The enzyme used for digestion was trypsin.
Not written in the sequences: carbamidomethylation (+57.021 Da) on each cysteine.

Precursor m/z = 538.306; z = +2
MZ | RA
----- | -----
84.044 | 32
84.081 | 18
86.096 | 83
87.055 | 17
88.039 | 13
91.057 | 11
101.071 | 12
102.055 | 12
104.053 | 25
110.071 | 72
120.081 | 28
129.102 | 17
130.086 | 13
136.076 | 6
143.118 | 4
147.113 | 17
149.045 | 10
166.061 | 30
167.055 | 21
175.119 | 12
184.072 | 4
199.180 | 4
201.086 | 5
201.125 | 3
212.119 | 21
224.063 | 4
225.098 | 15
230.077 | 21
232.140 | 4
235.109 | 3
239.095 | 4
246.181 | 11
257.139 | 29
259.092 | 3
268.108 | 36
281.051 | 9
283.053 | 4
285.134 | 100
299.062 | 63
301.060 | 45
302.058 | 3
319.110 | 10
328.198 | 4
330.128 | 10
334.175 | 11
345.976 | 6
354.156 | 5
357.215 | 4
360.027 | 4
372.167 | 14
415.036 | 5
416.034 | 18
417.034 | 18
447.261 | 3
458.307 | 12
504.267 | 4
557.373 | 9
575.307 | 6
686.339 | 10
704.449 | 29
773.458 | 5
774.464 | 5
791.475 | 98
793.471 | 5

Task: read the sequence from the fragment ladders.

The precursor m/z of 538.306 at charge 2+ translates to a neutral mass of 1074.597 Da.

The y ions, taken from the C-terminus, build up from water plus a proton (19.018):
y1 175.119: +156.101 = R
y2 232.140: +57.021 = G
y4 458.307: +226.167 = possibly L/I + L/I
y5 557.373: +99.066 = V
y6 704.449: +147.076 = F
y7 791.475: +87.026 = S
Remainder from the last y ion to MH+: 284.13 = a gap that fits F + H (order open)

b series, N-terminal end first, starting from the mass of a proton (1.007):
b2 285.134: +284.127 = a gap that fits F + H (order open)
b3 372.167: +87.033 = S

Reading, N- to C-terminus: <284.127>SFV<226.167>GR (unresolved stretches are given as masses).

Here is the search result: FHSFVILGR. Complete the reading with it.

- FH: calculated 284.127, observed 284.127
- IL: calculated 226.168, observed 226.167
Its calculated mass is 1074.597 Da, and the precursor gives 1074.597.

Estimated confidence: 99%
Interpreted peaks: 175.12 y1, 232.14 y2, 458.31 y4, 557.37 y5, 704.45 y6, 791.48 y7, 285.13 b2, 372.17 b3, 328.20 y3-NH3, 773.46 y7-H2O, 354.16 b3-H2O, 257.14 a2, 225.10 int. HS, 235.11 int. SF, 334.18 int. SFV, 447.26 int. SFVI, 86.10 immonium L/I, 110.07 immonium H, 120.08 immonium F, 774.46 y7-H2O iso1